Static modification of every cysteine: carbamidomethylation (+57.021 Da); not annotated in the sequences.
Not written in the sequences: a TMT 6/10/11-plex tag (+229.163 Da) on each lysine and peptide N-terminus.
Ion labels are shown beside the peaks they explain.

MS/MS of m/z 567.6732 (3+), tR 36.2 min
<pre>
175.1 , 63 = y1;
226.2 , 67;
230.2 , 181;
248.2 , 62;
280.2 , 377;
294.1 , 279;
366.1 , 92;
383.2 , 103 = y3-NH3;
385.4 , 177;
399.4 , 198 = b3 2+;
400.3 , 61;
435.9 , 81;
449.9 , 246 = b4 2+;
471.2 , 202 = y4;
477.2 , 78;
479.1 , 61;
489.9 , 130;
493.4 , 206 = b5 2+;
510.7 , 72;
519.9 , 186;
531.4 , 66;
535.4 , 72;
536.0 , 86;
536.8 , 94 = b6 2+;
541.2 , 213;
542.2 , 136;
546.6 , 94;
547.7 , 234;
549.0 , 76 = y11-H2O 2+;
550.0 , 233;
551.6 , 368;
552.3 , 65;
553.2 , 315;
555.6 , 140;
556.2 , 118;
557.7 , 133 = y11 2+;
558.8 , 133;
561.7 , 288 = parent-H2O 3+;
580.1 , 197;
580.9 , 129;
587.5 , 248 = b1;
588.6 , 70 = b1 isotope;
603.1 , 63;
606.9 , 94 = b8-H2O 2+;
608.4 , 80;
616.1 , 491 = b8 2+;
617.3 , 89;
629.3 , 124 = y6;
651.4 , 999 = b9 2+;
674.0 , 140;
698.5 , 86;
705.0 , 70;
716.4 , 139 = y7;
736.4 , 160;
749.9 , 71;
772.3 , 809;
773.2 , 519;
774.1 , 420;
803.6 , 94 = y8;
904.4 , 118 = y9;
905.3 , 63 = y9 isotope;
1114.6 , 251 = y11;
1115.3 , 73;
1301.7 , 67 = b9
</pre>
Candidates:
- KPLTSSSAAPQR | 99%
Modifications: only the fixed ones
Formula: C68[13C]8H131N19[15N]2O22
Monoisotopic mass: 1699.9987 Da
Precursor mass error: -0.5 ppm
Source protein: Microtubule-associated protein RP/EB family member 1 (MAPRE1, Q15691)
Position in protein: 151-162
Organism: Homo sapiens
Order not shown by the fragments: P2-L3, S7-A8, P10-Q11

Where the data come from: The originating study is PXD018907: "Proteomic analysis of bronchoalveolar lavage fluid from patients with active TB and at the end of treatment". Sample origin: Homo sapiens. Sample details: material: bronchoalveolar lavage fluid supernatant; mixed groups: active TB pretreatment and end of treatment in one TMT set; extract: albumin and IgG depleted, C18 StageTip fractionated peptides; fraction: fraction 7. Enzyme: trypsin. Instrument: Orbitrap Fusion Lumos (fragmentation by CID). Fragment tolerance: 0.5 m/z.